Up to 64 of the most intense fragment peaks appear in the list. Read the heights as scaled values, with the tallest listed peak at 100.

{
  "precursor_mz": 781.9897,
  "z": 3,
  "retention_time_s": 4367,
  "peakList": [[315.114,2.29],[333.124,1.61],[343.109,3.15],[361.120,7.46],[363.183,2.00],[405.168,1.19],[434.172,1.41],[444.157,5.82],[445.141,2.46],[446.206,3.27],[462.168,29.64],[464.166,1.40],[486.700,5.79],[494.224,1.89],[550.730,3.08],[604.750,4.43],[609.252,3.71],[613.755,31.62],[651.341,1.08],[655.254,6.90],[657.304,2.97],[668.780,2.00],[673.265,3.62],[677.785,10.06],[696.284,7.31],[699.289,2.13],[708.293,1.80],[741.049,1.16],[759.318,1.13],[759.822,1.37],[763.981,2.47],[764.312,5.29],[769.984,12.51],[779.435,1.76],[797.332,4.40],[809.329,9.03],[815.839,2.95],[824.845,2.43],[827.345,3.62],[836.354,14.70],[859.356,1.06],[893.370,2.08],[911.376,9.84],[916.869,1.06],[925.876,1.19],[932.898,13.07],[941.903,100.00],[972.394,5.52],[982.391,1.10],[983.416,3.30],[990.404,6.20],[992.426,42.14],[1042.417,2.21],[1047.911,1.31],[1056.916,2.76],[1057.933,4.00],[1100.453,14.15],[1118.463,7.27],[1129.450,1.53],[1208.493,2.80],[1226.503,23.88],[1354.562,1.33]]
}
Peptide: (+27.99)-NSMTPNPGYQPSMNTSDMMGR
Probability correct: 80%
Runners-up: NS(+27.99)MTPNPGYQPSMNTSDMMGR (confidence 5%); another sequence or form (confidence 15%)
Localization is not certain.
Protein: AT-rich interactive domain-containing protein 1A (Arid1a, A2BH40) | Location: 1204-1224 | Taxon: Mus musculus | Observed mass: 2342.947 Da
Fragment matches for the first candidate:
a3	333.124
b3-H2O	343.109
b3	361.120
y3	363.183
a4	434.172
b4-H2O	444.157
b4-NH3	445.141
int PGYQ	446.206
b4	462.168
y4	494.224
y11-H2O^2	604.750
y5	609.252
y11^2	613.755
b6-H2O	655.254
int PNPGYQ	657.304
y12-H2O^2	668.780
b6	673.265
y12^2	677.785
y6	696.284
y13^2	759.318
y13^2 13C	759.822
y7	797.332
b8-H2O	809.329
b8	827.345
y15^2	836.354
y16^2	893.370
y8	911.376
y17-H2O^2	932.898
y17^2	941.903
b9-H2O	972.394
y18-H2O^2	983.416
b9	990.404
y18^2	992.426
y9	1042.417
b10-H2O	1100.453
b10	1118.463
y10	1129.450
y11-H2O	1208.493
y11	1226.503
y12	1354.562

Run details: Organism(s): Mus musculus. Protein cleavage by trypsin. Precursors were fragmented using CID; instrument: Orbitrap Fusion Lumos.